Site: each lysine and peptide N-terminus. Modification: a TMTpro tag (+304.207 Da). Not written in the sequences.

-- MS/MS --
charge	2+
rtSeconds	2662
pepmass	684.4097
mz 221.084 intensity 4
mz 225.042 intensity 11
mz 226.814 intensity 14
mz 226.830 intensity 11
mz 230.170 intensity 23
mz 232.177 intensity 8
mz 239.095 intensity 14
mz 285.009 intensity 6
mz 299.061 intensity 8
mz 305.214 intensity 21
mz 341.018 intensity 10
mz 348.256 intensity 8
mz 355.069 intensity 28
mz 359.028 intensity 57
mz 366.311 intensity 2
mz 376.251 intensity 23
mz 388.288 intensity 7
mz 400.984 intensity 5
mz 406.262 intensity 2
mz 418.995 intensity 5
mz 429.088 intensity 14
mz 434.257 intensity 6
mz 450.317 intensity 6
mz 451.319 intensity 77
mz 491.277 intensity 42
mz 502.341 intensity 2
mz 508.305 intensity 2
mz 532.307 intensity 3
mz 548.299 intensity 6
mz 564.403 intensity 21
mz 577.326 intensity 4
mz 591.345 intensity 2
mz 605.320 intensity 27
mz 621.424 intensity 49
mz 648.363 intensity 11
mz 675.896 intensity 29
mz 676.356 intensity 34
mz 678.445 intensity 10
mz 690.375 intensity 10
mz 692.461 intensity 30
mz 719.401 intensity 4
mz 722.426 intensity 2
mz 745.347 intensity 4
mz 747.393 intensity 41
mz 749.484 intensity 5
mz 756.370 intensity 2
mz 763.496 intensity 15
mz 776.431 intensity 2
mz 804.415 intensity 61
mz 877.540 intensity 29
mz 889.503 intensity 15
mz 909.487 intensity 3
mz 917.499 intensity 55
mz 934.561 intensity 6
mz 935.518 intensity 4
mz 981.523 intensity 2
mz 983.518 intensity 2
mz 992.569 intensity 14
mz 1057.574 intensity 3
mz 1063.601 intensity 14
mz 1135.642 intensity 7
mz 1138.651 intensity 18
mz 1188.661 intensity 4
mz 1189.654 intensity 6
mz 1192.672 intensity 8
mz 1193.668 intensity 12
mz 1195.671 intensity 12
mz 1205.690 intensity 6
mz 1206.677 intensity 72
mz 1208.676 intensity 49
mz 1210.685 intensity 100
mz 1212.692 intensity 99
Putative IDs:
  ADNAAGIK, 99%
Mods: only the fixed ones | Matched intensity: 46% | Source protein: Negative regulator of flagellin synthesis (flgM, Q6MQD5) | Position in protein: 20-27 | Measured neutral mass: 1366.805 Da | Residues whose order the peaks leave open: none
Peak identities: 305.214 -> whole tag, 348.256 -> a(1), 376.251 -> b(1), 451.319 -> y(1), 491.277 -> b(2), 564.403 -> y(2), 577.326 -> a(3), 605.320 -> b(3), 621.424 -> y(3), 648.363 -> a(4), 675.896 -> prec-NH3++, 676.356 -> b(4), 692.461 -> y(4), 719.401 -> a(5), 747.393 -> b(5), 763.496 -> y(5), 804.415 -> b(6), 877.540 -> y(6), 889.503 -> a(7), 917.499 -> b(7), 992.569 -> y(7)
Apparently also in the isolation window: ENAANIK/2 at m/z 684.41, with 548.299 -> b(2), 678.445 -> y(3), 690.375 -> b(4), 749.484 -> y(4), 934.561 -> y(6)

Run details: Biological source: Bdellovibrio bacteriovorus HD100. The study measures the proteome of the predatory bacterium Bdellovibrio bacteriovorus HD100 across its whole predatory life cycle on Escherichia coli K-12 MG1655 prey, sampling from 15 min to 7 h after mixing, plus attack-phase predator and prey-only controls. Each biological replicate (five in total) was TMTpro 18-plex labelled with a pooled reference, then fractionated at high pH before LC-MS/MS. Sample details: strain: HD100 and K-12 MG1655; material: cell pellet; genotype: wild type; medium: Ca/HEPES buffer. The protease here was trypsin. MS instrument: Orbitrap Fusion Lumos.